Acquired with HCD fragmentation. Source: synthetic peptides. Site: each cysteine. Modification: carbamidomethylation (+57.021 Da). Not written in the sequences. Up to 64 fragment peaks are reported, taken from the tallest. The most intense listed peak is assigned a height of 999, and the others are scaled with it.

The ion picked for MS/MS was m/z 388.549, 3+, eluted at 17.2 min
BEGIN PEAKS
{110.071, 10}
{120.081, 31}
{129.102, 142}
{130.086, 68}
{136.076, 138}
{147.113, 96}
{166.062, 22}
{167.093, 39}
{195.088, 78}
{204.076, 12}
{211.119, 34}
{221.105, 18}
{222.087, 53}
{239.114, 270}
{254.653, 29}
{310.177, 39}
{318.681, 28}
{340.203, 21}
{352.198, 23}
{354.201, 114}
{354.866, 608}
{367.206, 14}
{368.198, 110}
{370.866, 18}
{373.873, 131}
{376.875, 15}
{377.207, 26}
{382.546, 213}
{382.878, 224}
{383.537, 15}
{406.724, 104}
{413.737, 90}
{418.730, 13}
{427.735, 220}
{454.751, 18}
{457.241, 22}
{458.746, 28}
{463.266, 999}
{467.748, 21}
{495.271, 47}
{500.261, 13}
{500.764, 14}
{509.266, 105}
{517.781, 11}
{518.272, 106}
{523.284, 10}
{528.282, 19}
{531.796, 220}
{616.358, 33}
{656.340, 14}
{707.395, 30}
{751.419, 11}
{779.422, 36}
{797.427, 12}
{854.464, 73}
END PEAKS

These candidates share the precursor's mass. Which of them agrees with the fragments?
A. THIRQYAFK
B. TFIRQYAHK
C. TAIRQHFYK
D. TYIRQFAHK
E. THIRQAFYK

It's E: THIRQAFYK. Matched b and y ions: 11 for A, 4 for B, 9 for C, 3 for D and 17 for E.

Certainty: near certain
Peak identities: 463.27 -> y(7)++; 354.87 -> y(8)+++; 239.11 -> b(2); 382.88 -> precursor-H2O+++ isotope; 531.80 -> y(8)++; 427.74 -> b(7)++; 382.55 -> precursor-H2O+++; 129.10 -> y(1)-H2O; 136.08 -> imm(Y); 354.20 -> b(6)++; 509.27 -> b(8)++; 406.72 -> y(6)++; 147.11 -> y(1); 854.46 -> b(7); 130.09 -> y(1)-NH3; 310.18 -> y(2); 211.12 -> a(2); 120.08 -> imm(F); 707.40 -> b(6); 254.65 -> b(4)++; 318.68 -> b(5)++; 352.20 -> b(3); 457.24 -> y(3); 528.28 -> y(4); 221.11 -> b(2)-H2O; 454.75 -> y(7)-NH3++; 656.34 -> y(5); 500.76 -> b(8)-H2O++ isotope; 418.73 -> b(7)-H2O++; 500.26 -> b(8)-H2O++; 523.28 -> y(8)-NH3++; 110.07 -> imm(H)